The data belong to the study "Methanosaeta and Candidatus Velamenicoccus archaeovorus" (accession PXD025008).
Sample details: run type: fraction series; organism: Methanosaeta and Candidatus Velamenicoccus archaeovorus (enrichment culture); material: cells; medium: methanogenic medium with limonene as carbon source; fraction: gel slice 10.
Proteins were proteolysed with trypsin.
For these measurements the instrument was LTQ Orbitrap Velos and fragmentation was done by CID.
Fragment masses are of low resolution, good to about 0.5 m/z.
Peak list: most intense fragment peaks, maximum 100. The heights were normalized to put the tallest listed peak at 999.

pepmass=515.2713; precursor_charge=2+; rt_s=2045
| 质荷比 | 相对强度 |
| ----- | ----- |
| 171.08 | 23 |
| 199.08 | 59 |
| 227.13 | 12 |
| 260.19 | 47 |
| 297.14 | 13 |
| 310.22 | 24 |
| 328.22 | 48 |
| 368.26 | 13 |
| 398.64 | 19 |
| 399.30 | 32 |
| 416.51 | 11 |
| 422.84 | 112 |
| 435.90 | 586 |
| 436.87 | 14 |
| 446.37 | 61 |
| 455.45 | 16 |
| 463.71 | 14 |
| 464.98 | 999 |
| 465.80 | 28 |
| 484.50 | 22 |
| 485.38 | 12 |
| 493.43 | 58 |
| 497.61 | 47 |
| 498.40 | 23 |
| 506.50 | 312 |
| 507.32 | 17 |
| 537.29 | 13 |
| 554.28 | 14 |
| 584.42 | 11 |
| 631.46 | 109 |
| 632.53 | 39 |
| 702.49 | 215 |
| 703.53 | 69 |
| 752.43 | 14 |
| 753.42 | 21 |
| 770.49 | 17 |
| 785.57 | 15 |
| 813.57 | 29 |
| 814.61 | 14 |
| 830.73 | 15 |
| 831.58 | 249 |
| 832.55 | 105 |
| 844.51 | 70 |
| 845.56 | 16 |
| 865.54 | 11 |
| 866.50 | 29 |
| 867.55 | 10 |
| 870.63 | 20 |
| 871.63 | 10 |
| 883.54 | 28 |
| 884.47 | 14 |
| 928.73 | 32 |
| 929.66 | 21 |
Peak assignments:
260.19	y2
446.37	y3
631.46	y5
702.49	y6
831.58	y7
928.73	y8
464.98	y8(2+)
199.08	b2
328.22	b3
399.30	b4
770.49	b7
883.54	b8
813.57	y7-H2O
310.22	b3-H2O
753.42	b7-NH3
866.50	b8-NH3
171.08	a2
506.50	precursor-H2O(2+)
632.53	y5 13C
703.53	y6 13C
814.61	y7-H2O 13C
832.55	y7 13C
867.55	b8-NH3 13C
884.47	b8 13C
929.66	y8 13C
Peptide matches:
1. TPEANAWLK | 99%
Mods: none; Calculated monoisotopic mass: 1028.5291 Da; Error: -1.0 ppm; Intensity explained: 68%; Bond coverage: 7 of 8; Order not fixed by the main ion series: N5-A6